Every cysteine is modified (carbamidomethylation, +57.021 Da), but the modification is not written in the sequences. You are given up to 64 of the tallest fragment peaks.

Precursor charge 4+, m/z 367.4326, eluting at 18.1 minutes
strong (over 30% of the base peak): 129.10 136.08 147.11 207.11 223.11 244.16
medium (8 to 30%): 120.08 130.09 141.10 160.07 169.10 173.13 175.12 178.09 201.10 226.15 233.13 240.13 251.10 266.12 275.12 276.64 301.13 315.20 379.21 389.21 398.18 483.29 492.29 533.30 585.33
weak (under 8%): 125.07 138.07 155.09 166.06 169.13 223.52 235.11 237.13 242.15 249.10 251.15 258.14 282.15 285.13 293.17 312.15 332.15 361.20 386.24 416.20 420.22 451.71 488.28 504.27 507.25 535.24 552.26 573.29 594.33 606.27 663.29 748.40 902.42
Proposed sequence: SYAPYHHQPAAPK, firm, 99%
Elemental formula: C68H95N19O18
Monoisotopic mass: 1465.7102 Da
Mass error: -6.1 ppm
Bonds covered: 8 of 12
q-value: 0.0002
Source protein: Forkhead box protein C2 (Foxc2, Q61850)
Protein positions: 55-67
Species: Mus musculus
Neutral mass: 1465.701 Da
Residues the ladder does not order: S1-Y2, P4-H6, H7-Q8
Assigned peaks:
- 129.10: y(1)-H2O
- 130.09: y(1)-NH3
- 136.08: immonium Y
- 141.10: int AP-CO
- 147.11: y(1)
- 169.10: int AP
- 207.11: int YA-CO
- 223.11: a(2)
- 226.15: y(2)-H2O
- 235.11: int YA
- 240.13: int PAA
- 242.15: y(5) 2+
- 244.16: y(2)
- 251.10: b(2)
- 266.12: int HQ
- 275.12: int HH
- 301.13: int YH
- 315.20: y(3)
- 386.24: y(4)
- 398.18: int PYH
- 483.29: y(5)
- 535.24: int PYHH
- 573.29: y(10) 2+
- 594.33: y(6)-NH3
- 663.29: int PYHHQ
- 748.40: y(7)

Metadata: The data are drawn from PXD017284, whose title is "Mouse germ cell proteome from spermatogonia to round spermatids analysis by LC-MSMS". In terms of species, the sample is from Mus musculus. The sample: material: male germ cells; fraction: fraction 3. Digestion protease: trypsin. Data were collected with HCD fragmentation on Q Exactive HF.